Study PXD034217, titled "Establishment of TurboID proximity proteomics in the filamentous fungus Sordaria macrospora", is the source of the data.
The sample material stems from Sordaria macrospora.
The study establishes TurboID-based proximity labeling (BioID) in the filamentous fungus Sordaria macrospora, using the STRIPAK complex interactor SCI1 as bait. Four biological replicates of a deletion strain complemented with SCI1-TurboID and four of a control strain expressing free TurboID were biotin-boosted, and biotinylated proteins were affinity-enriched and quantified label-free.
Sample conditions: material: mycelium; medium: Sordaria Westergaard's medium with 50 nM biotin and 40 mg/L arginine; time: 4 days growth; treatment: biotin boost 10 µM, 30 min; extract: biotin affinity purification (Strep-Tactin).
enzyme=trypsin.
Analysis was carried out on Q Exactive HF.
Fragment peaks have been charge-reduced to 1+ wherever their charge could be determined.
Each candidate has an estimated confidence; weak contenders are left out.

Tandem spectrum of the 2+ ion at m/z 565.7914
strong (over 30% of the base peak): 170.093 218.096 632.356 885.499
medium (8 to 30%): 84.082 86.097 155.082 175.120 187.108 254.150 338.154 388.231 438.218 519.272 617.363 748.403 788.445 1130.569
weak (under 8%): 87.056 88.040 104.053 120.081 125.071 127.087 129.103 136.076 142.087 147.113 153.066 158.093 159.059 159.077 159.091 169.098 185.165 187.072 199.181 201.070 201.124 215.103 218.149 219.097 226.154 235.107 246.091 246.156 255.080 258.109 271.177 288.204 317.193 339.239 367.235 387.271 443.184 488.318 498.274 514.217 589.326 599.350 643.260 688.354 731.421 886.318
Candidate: NMPGVIMAAAR (confidence 99%)
Precursor mass error: -4.7 ppm | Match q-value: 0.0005 | Protein match: dihydroxy-acid dehydratase (SMACR_02039, A0A8S8ZSF6) | Location: 169-179 | Organism: Sordaria macrospora | Neutral mass: 1129.568 Da
Peak assignments:
  175.120 y1
  246.156 y2
  317.193 y3
  388.231 y4
  519.272 y5
  632.356 y6
  731.421 y7
  788.445 y8
  885.499 y9
  246.091 b2
  158.093 y1-NH3
  87.056 a1
  218.096 a2
  127.087 internal PG-CO
  155.082 internal PG
  254.150 internal PGV
  367.235 internal PGVI
  498.274 internal PGVIM
  86.097 Imm-L/I
  104.053 Imm-M
  219.097 a2 13C